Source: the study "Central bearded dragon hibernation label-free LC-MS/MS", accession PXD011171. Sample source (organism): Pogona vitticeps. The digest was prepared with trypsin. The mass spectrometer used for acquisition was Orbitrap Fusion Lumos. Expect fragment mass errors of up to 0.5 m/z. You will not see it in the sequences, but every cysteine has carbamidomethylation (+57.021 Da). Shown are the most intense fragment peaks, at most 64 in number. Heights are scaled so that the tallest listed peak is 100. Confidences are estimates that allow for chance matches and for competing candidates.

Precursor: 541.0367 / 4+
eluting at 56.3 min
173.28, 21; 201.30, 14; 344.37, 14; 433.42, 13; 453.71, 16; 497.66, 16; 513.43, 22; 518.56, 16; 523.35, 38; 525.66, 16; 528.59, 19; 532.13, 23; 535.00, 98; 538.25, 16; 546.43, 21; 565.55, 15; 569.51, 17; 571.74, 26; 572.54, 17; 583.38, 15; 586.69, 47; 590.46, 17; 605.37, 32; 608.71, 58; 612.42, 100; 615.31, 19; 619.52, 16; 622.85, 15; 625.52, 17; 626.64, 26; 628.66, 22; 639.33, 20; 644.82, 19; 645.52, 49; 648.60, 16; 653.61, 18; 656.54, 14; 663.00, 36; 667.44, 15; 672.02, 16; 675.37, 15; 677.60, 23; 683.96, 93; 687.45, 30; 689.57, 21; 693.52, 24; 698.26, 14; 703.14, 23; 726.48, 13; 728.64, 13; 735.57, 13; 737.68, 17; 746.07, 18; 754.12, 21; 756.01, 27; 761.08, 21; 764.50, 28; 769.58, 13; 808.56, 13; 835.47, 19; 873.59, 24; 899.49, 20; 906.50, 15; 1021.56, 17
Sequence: IDVQEREAAKDAAAFIQASK
Confidence in the match: 99%
Matched intensity: 20%
Bond coverage: 9 of 19
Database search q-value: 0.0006
Neutral mass: 2160.118 Da
Residues the ladder does not order: I1-V3, E5-K10, Q17-K20
Fragment matches:
173.28, 21 [n/a]; 201.30, 14 [n/a]; 344.37, 14 [n/a]; 433.42, 13 [y4]; 453.71, 16 [n/a]; 497.66, 16 [n/a]; 513.43, 22 [n/a]; 518.56, 16 [n/a]; 523.35, 38 [n/a]; 525.66, 16 [n/a]; 528.59, 19 [n/a]; 532.13, 23 [n/a]; 535.00, 98 [n/a]; 538.25, 16 [n/a]; 546.43, 21 [y5]; 565.55, 15 [n/a]; 569.51, 17 [y16 3+]; 571.74, 26 [n/a]; 572.54, 17 [n/a]; 583.38, 15 [n/a]; 586.69, 47 [n/a]; 590.46, 17 [n/a]; 605.37, 32 [n/a]; 608.71, 58 [n/a]; 612.42, 100 [y17 3+]; 615.31, 19 [n/a]; 619.52, 16 [n/a]; 622.85, 15 [n/a]; 625.52, 17 [n/a]; 626.64, 26 [n/a]; 628.66, 22 [b11 2+]; 639.33, 20 [n/a]; 644.82, 19 [n/a]; 645.52, 49 [n/a]; 648.60, 16 [n/a]; 653.61, 18 [n/a]; 656.54, 14 [n/a]; 663.00, 36 [n/a]; 667.44, 15 [n/a]; 672.02, 16 [n/a]; 675.37, 15 [y6-H2O]; 677.60, 23 [n/a]; 683.96, 93 [n/a]; 687.45, 30 [n/a]; 689.57, 21 [n/a]; 693.52, 24 [y6]; 698.26, 14 [n/a]; 703.14, 23 [n/a]; 726.48, 13 [n/a]; 728.64, 13 [n/a]; 735.57, 13 [n/a]; 737.68, 17 [n/a]; 746.07, 18 [n/a]; 754.12, 21 [n/a]; 756.01, 27 [n/a]; 761.08, 21 [n/a]; 764.50, 28 [y7]; 769.58, 13 [n/a]; 808.56, 13 [b15 2+]; 835.47, 19 [y8]; 873.59, 24 [n/a]; 899.49, 20 [n/a]; 906.50, 15 [y9]; 1021.56, 17 [y10]